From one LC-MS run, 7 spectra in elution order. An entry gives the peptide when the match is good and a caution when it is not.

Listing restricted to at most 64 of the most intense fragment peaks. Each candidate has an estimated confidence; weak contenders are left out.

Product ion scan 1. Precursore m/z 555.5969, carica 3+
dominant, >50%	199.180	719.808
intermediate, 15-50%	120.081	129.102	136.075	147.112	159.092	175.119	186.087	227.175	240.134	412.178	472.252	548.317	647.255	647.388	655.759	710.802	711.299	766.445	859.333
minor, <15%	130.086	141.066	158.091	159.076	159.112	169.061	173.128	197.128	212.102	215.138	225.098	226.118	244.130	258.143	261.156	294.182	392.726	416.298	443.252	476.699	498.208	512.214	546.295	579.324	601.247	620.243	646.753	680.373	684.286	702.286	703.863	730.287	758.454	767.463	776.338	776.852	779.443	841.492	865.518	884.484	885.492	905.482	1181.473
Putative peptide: LIASVADDEAAVPNNK, carrying a calcium ion in place of two protons (+37.947 Da) at an undetermined site
Estimated probability: 0.90
Protein's organism: Mus musculus
Assigned peaks:
| m/z | ion |
|---|---|
| 129.102 | y1-H2O |
| 130.086 | y1-NH3 |
| 147.112 | y1 |
| 199.180 | a2 |
| 227.175 | b2 |
| 240.134 | int(ASV-H2O) |
| 244.130 | y2-NH3 |
| 258.143 | int(ASV) |
| 261.156 | y2 |
| 472.252 | y4 |
| 498.208 | y9++ |
| 684.286 | y13++ |
| 710.802 | y14-H2O++ |
| 711.299 | y14-NH3++ |
| 719.808 | y14++ |
| 1181.473 | y11 |

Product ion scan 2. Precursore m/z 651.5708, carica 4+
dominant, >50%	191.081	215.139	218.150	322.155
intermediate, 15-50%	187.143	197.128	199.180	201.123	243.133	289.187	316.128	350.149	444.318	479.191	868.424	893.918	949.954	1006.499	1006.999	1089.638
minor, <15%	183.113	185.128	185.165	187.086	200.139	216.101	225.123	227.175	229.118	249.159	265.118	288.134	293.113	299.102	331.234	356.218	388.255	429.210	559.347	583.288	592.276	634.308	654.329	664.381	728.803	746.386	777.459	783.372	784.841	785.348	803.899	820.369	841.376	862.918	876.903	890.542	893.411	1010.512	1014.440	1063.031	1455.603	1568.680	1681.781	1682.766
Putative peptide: YWELIYEDCM(ox)DLIAKLPCVAAK
Estimated probability: 0.90
Formula: C119H183N25O34S3 | Theoretical neutral mass: 2602.2521 Da | Protein's organism: Mus musculus
Assigned peaks:
| m/z | ion |
|---|---|
| 200.139 | y2-H2O |
| 201.123 | y2-NH3 |
| 218.150 | y2 |
| 289.187 | y3 |
| 322.155 | a2 |
| 350.149 | b2 |
| 356.218 | int(ELI) |
| 388.255 | y4 |
| 429.210 | int(WEL) |
| 479.191 | b3 |
| 592.276 | b4 |
| 746.386 | y14++ |
| 803.899 | y15++ |
| 868.424 | b6 |
| 949.954 | y17++ |
| 1006.499 | y18++ |
| 1006.999 | y18++ iso1 |
| 1063.031 | y19++ |

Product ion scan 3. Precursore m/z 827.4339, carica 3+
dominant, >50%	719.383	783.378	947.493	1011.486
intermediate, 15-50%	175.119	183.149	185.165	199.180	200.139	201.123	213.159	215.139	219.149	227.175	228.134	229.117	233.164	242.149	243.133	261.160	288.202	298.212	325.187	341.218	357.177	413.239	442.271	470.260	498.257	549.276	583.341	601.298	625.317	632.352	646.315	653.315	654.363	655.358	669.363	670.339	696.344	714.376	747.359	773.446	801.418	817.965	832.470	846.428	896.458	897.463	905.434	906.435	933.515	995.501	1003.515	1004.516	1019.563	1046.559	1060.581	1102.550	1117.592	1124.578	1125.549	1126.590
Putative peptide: IENLEALTELEVLDISFNM(ox)LR isolated at M+2
Estimated probability: 0.99
Formula: C109H180N26O37S | Theoretical neutral mass: 2477.2723 Da | Protein's organism: Mus musculus
Assigned peaks:
| m/z | ion |
|---|---|
| 175.119 | y1 |
| 215.139 | a2 |
| 243.133 | b2 |
| 288.202 | y2 |
| 357.177 | b3 |
| 470.260 | b4 |
| 549.276 | y4 |
| 632.352 | y5-CH4SO |
| 653.315 | b6-NH3 |
| 670.339 | b6 |
| 696.344 | y5 |
| 719.383 | y6-CH4SO |
| 783.378 | y6 |
| 832.470 | y7-CH4SO |
| 896.458 | y7 |
| 897.463 | y7 iso1 |
| 947.493 | y8-CH4SO |
| 995.501 | b9-H2O |
| 1011.486 | y8 |
| 1060.581 | y9-CH4SO |
| 1124.578 | y9 |
| 1126.590 | b10 |

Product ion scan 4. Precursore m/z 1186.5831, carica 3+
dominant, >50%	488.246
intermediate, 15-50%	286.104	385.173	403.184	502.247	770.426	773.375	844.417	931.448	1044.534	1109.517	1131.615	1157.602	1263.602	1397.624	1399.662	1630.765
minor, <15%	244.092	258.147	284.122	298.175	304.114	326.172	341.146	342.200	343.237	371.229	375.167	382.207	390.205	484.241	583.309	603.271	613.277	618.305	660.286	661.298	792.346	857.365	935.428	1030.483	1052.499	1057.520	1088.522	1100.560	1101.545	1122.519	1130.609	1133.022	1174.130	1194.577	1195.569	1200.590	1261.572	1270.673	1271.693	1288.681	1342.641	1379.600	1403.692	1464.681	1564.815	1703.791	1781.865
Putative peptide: SLGIIM(ox)GYIDDPDKYQQ(deam)GFELLLSALGDPSER
Estimated probability: 0.30
Competing matches: SLGIIM(ox)GYIDDPDKYQ(deam)QGFELLLSALGDPSER (0.30); SLGIIM(ox)GYIDDPDKYQQGFELLLSALGDPSER isolated at M+1 (0.30)
Protein's organism: Mus musculus
Assigned peaks for the leading candidate:
| m/z | ion |
|---|---|
| 258.147 | b3 |
| 371.229 | b4 |
| 390.205 | int(FEL) |
| 488.246 | y4 |
| 603.271 | y5 |
| 660.286 | y6 |
| 773.375 | y7 |
| 844.417 | y8 |
| 931.448 | y9 |
| 1044.534 | y10 |
| 1157.602 | y11 |
| 1194.577 | b11 |

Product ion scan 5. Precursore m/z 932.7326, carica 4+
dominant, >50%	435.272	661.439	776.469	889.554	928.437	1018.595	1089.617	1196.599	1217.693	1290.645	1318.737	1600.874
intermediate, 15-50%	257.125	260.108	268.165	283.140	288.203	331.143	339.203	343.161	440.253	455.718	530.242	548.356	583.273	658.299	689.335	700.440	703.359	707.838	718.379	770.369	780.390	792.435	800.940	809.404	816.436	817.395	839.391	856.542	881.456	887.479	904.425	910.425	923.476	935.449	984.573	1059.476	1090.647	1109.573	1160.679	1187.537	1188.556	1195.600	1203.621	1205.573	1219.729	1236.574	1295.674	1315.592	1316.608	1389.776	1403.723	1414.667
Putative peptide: PVAATNSESAMQQVLDNLGSLPNATGAAELDLIFLR isolated at M+1
Estimated probability: 0.98
Formula: C161H264N44O55S | Theoretical neutral mass: 3725.8934 Da | Protein's organism: Mus musculus
Assigned peaks:
| m/z | ion |
|---|---|
| 257.125 | int(QQ) |
| 260.108 | int(MQ) |
| 268.165 | b3 |
| 283.140 | int(PNA) |
| 288.203 | y2 |
| 331.143 | int(AMQ) |
| 339.203 | b4 |
| 343.161 | int(LDN) |
| 435.272 | y3 |
| 440.253 | b5 |
| 548.356 | y4 |
| 661.439 | y5 |
| 770.369 | b8 |
| 776.469 | y6 |
| 792.435 | y15-NH3++ |
| 800.940 | y15++ |
| 839.391 | b9-H2O |
| 889.554 | y7 |
| 910.425 | b10-H2O |
| 928.437 | b10 |
| 1018.595 | y8 |
| 1059.476 | b11 |
| 1160.679 | y10 |
| 1187.537 | b12 |
| 1217.693 | y11 |
| 1315.592 | b13 |
| 1318.737 | y12 |
| 1389.776 | y13 |
| 1414.667 | b14 |
| 1600.874 | y15 |

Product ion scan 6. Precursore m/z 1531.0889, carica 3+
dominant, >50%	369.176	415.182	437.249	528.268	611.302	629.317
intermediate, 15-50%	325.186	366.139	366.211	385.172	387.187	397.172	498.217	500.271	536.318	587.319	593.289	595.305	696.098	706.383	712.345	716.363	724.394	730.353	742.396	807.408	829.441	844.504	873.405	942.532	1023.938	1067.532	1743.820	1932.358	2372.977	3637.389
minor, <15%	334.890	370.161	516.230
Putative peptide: EGDIITLTNQIDENWYEGM(ox)LHGQSGFFPINYVEILVALPH isolated at M+2
Estimated probability: 0.55
Assigned peaks:
| m/z | ion |
|---|---|
| 325.186 | int(PIN) |
| 366.211 | y3 |
| 387.187 | a4 |
| 397.172 | b4-H2O |
| 415.182 | b4 |
| 437.249 | y4 |
| 500.271 | a5 |
| 528.268 | b5 |
| 536.318 | y5 |
| 587.319 | int(PINYV) |
| 611.302 | b6-H2O |
| 629.317 | b6 |
| 716.363 | int(PINYVE) |
| 724.394 | b7-H2O |
| 742.396 | b7 |
| 1067.532 | b10-H2O |
| 1743.820 | y30-H2O++ |

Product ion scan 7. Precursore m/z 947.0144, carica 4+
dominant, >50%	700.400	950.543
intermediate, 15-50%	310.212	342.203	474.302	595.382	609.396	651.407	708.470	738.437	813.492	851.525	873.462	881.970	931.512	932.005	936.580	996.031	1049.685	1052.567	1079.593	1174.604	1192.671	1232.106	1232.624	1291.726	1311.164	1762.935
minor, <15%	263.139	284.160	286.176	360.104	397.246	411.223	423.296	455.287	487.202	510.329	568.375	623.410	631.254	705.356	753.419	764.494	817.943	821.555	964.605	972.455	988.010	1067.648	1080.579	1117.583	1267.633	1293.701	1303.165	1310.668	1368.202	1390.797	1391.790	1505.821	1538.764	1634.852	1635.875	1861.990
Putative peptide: VVSPVLLLDLISADDELEVQEDVVLEHLPESVLR isolated at M+2
Estimated probability: 0.99
Formula: C169H280N40O57 | Theoretical neutral mass: 3782.0241 Da
Assigned peaks:
| m/z | ion |
|---|---|
| 284.160 | int(VSP) |
| 286.176 | b3 |
| 310.212 | int(PVL) |
| 342.203 | int(LLD) |
| 360.104 | int(DDE) |
| 397.246 | int(SPVL) |
| 423.296 | int(PVLL) |
| 455.287 | int(LLLD) |
| 474.302 | y4 |
| 487.202 | int(DELE) |
| 595.382 | b6 |
| 651.407 | int(PVLLLD) |
| 700.400 | y6 |
| 708.470 | b7 |
| 753.419 | y13++ |
| 813.492 | y7 |
| 817.943 | y14++ |
| 821.555 | b8 |
| 873.462 | y15-NH3++ |
| 881.970 | y15++ |
| 931.512 | y16++ |
| 936.580 | b9 |
| 950.543 | y8 |
| 996.031 | y17++ |
| 1052.567 | y18++ |
| 1079.593 | y9 |
| 1174.604 | y20++ |
| 1192.671 | y10 |
| 1232.106 | y21++ |
| 1267.633 | y22++ |
| 1291.726 | y11 |
| 1311.164 | y23++ |
| 1390.797 | y12 |
| 1391.790 | y12 iso1 |
| 1505.821 | y13 |
| 1634.852 | y14 |
| 1762.935 | y15 |
| 1861.990 | y16 |

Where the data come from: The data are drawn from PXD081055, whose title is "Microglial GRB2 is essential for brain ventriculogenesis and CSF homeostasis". organism=Mus musculus. Sample conditions: material: whole brain; genotype: wild type (Grb2 fl/fl control). The sample was digested using trypsin. Which instrument and fragmentation? Q Exactive Plus and HCD.